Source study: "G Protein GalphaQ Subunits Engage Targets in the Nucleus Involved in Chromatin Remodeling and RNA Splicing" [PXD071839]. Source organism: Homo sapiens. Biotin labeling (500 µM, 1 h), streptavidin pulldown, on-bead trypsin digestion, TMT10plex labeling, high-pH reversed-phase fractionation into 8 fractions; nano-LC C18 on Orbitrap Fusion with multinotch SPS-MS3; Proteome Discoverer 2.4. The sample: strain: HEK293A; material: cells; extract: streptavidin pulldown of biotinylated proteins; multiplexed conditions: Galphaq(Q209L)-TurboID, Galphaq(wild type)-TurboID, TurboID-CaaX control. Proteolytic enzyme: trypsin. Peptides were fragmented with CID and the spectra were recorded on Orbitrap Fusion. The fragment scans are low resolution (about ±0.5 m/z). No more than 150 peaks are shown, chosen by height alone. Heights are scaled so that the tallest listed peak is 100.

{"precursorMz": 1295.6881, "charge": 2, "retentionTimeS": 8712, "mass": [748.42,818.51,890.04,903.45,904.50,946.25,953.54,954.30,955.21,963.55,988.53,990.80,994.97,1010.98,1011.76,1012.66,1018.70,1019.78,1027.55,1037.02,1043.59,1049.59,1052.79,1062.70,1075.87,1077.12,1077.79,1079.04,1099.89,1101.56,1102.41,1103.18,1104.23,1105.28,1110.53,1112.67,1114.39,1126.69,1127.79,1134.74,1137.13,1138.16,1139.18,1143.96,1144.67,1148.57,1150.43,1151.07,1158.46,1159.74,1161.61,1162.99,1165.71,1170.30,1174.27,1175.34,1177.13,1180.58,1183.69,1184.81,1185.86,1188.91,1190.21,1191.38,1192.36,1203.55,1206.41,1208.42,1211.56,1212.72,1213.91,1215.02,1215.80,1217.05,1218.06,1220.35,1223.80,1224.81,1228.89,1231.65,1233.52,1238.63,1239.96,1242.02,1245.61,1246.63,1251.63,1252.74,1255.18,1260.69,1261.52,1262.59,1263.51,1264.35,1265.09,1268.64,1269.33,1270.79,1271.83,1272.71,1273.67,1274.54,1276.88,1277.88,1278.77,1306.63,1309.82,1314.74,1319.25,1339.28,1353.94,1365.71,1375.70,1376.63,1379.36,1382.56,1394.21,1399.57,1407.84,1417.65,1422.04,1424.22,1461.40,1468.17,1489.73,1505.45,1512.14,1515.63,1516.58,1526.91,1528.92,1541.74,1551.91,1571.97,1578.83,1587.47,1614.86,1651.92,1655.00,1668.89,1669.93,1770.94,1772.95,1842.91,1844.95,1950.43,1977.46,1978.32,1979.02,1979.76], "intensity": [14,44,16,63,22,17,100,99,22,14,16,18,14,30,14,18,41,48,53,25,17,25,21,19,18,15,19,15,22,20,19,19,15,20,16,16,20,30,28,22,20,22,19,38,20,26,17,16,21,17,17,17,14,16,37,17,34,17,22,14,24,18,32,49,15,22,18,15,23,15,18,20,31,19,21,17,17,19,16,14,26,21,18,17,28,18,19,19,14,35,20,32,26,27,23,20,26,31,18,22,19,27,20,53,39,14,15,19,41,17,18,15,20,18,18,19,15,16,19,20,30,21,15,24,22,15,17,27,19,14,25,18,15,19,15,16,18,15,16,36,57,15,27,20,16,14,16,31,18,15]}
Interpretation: (tmtpro)-YYDEIINALEEDPAAQK(tmtpro) - 90%
Molecular formula: C104[13C]14H182N22[15N]4O38 | Error: +6.1 ppm | Explained intensity: 10% | Backbone bonds with an ion: 7 of 16 | Observed mass: 2589.362 Da | Order not fixed by the main ion series: Y1-D3, E4-I5, A8-L9, E11-D12, P13-K17
Annotated peaks:
y5: 818.51
b5: 988.53
y7: 1062.70
b6: 1101.56
y8: 1191.38
y8 13C: 1192.36
b7: 1215.80
b8-H2O: 1268.64
y10: 1375.70
y10 13C: 1376.63
y11: 1489.73
b10: 1528.92
b12: 1772.95
y14: 1844.95